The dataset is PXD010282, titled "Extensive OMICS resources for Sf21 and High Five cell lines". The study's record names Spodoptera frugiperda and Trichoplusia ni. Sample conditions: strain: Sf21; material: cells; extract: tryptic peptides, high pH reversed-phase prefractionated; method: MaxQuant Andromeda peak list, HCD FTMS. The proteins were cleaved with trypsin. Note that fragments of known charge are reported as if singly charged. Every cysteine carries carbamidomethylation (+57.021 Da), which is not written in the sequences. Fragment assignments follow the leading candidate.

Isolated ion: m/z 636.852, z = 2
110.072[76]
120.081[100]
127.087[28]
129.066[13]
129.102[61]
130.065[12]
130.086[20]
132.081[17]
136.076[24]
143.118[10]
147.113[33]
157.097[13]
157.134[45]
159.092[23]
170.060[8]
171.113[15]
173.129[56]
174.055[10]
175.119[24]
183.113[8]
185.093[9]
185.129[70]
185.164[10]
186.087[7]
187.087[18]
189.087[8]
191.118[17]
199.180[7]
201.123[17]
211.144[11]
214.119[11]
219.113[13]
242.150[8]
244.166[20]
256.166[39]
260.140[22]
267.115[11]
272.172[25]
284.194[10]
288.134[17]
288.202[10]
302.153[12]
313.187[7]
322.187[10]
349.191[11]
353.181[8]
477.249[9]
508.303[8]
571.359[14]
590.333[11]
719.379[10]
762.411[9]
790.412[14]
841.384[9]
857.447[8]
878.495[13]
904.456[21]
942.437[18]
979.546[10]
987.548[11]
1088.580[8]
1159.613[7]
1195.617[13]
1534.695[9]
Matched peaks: y1 +K (147.113) | y3 +AM (349.191) | y4 +Q (477.249) | y5 +L (590.333) | y6 +E (719.379) | y7 +A (790.412) | y8 +N (904.456) | y10 +AL (1088.580) | y11 +A (1159.613) | b2 +IA (185.129) | b3 +A (256.166) | y1-H2O (129.102) | y1-NH3 (130.086) | a2 (157.134) | internal LQA (313.187)
Best hit: IAALNAELQAMK (prob. 0.99)
Mods: none | Calculated monoisotopic mass: 1271.6908 Da | Explained intensity: 30% | Bond coverage: 10 of 11 | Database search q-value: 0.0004